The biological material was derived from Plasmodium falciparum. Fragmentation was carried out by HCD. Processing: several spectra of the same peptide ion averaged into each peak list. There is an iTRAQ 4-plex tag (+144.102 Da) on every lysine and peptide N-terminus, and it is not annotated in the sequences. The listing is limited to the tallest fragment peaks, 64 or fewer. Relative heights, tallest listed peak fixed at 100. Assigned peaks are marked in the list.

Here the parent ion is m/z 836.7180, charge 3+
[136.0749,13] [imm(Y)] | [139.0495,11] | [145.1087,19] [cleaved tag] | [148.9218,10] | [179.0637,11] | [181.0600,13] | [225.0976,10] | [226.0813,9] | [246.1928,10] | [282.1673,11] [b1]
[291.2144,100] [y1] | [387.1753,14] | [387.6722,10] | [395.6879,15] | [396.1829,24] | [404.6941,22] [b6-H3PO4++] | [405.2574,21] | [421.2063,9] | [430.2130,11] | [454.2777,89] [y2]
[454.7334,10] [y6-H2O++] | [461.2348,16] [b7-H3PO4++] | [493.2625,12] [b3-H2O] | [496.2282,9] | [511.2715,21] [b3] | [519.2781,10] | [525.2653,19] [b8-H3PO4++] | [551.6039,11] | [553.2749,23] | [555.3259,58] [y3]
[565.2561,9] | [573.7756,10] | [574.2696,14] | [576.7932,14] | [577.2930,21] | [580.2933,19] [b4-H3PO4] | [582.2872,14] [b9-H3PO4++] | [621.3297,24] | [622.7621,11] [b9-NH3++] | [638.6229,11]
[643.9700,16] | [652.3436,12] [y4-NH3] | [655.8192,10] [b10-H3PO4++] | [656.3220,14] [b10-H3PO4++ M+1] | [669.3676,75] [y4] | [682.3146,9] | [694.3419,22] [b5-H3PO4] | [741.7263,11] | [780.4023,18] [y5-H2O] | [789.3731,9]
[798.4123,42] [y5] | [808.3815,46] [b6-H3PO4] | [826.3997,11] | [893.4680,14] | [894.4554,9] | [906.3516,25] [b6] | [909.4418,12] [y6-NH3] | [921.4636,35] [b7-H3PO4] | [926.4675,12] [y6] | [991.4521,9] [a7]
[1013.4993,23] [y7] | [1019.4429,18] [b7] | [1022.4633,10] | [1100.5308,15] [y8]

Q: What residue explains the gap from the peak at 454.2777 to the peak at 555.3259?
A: The gap amounts to 101.0482; the matching residue is threonine (T) at residue mass 101.0477.

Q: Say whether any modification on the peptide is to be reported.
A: Affirmative: phosphorylation on S4.

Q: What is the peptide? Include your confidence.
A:
- HTQS[+79.9663]NNIQNFSSQENTYK - 90%
- HT[+79.9663]QSNNIQNFSSQENTYK - 10%